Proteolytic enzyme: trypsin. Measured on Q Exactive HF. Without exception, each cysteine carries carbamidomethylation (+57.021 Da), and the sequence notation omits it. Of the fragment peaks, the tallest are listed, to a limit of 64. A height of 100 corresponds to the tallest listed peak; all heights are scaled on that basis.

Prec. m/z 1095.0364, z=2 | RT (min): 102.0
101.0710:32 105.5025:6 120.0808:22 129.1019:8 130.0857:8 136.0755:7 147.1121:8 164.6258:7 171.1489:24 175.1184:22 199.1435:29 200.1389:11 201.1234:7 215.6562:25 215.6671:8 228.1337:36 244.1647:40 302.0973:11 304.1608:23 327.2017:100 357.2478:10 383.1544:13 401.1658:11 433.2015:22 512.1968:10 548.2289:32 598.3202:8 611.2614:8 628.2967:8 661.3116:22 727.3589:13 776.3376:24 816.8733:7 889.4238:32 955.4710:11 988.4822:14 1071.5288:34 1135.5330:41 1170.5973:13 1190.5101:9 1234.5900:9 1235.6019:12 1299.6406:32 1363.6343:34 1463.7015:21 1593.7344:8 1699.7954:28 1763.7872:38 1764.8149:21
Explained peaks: {"101.0710": "Q immonium", "171.1489": "a2+", "175.1184": "y1+", "199.1435": "b2+", "200.1389": "internal VQ-CO", "228.1337": "internal VQ", "302.0973": "internal GDE", "304.1608": "y2+", "327.2017": "b3+", "401.1658": "internal VGDE", "433.2015": "y3+", "548.2289": "y4+", "598.3202": "b6+", "661.3116": "y5+", "727.3589": "b7+", "776.3376": "y6+", "889.4238": "y7+", "955.4710": "b9+", "988.4822": "y8+", "1071.5288": "y9-CH4SO+", "1135.5330": "y9+", "1170.5973": "y10-CH4SO+", "1234.5900": "y10+", "1235.6019": "y10+ 13C", "1299.6406": "y11-CH4SO+", "1363.6343": "y11+", "1699.7954": "y15-CH4SO+", "1763.7872": "y15+"}
Top candidate: VVQVGDEVEVM[+15.9949]VLDIDEER (prob. 99%)
Modified residues: oxidation on M11 | Elemental formula: C92H153N23O36S | Monoisotopic mass: 2188.0569 Da | Mass error: +0.6 ppm | Intensity explained: 74% | Bonds covered: 16 of 18 | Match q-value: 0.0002 | Precursor neutral mass: 2188.058 Da | Stretches of unproven order: G5-D6